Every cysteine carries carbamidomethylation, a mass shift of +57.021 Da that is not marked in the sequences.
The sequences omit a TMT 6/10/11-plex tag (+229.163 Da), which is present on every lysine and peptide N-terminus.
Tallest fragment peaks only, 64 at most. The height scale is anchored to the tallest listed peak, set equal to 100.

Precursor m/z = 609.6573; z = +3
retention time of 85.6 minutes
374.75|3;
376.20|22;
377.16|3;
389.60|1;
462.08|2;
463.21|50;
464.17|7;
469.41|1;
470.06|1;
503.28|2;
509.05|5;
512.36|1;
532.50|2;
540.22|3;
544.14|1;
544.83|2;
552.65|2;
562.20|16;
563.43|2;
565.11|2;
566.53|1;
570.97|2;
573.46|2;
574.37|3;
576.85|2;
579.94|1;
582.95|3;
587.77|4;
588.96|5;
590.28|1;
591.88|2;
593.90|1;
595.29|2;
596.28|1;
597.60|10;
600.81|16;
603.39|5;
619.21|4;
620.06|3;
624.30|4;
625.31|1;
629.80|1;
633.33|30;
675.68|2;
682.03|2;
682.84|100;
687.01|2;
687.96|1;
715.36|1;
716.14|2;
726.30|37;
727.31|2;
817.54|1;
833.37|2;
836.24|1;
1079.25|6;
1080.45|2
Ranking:
#1 SEELFDEWVSK: 0.99
Modifications: only the fixed ones; Chemical formula: C78[13C]8H129N15[15N]2O26; Calculated mass: 1825.9504 Da; Bond coverage: 4 of 10; Residues the ladder does not order: S1-E7
Peak labels: {"b9 2+": 682.84, "y2": 463.21, "b10 2+": 726.30, "b8 2+": 633.33, "y1": 376.20, "y3": 562.20, "y2 isotope": 464.17, "b7": 1079.25, "b8-H2O 2+": 624.30, "b7 2+": 540.22, "y4 2+": 374.75, "y1 isotope": 377.16, "b7 isotope": 1080.45}

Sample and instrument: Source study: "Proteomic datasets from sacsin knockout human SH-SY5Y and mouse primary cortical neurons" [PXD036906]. Species: Mus musculus. The protease here was trypsin. Fragmentation | CID. Expect fragment mass errors of up to 0.5 m/z.